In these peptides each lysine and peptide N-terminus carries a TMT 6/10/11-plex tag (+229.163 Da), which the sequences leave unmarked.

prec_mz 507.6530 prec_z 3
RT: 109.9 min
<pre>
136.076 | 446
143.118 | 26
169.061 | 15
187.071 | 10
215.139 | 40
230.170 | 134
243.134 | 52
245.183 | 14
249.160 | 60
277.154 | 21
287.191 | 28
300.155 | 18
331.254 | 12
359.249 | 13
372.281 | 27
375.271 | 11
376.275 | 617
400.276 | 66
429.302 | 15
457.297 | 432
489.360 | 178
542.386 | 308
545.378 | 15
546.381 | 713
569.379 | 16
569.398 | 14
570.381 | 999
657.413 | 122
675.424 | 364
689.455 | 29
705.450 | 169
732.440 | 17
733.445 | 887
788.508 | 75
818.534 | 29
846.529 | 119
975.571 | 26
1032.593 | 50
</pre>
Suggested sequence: GLGIYLEGLK, very strong
Formula: C66[13C]8H123N13[15N]2O18; Mass error: -0.5 ppm; Bonds covered: 9 of 9; Species: Drosophila melanogaster; Observed mass: 1519.937 Da
Explained peaks: y1 376.28 | y2 489.36 | y2²⁺ 245.18 | y3 546.38 | y4 675.42 | y5 788.51 | b1 287.19 | b2 400.28 | b3 457.30 | b4 570.38 | b5 733.45 | b6 846.53 | b7 975.57 | b8 1032.59 | y1-NH3 359.25 | y4-H2O 657.41 | a2 372.28 | a3 429.30 | a4 542.39 | a5 705.45 | a6 818.53 | EG-H2O internal 169.06 | EG internal 187.07 | LE-CO internal 215.14 | LE internal 243.13 | IY-CO internal 249.16 | IY internal 277.15 | LEG internal 300.16 | immonium Y 136.08 | whole tag 230.17

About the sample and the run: The sample under study is from Drosophila melanogaster. Experimental condition: run type: fraction series; strain: w1118; material: thorax (skeletal muscle), male; mixed conditions: age 1 week and 8 weeks; fraction: 10. The digestion used trypsin. MS/MS on Orbitrap Fusion, fragmentation by HCD.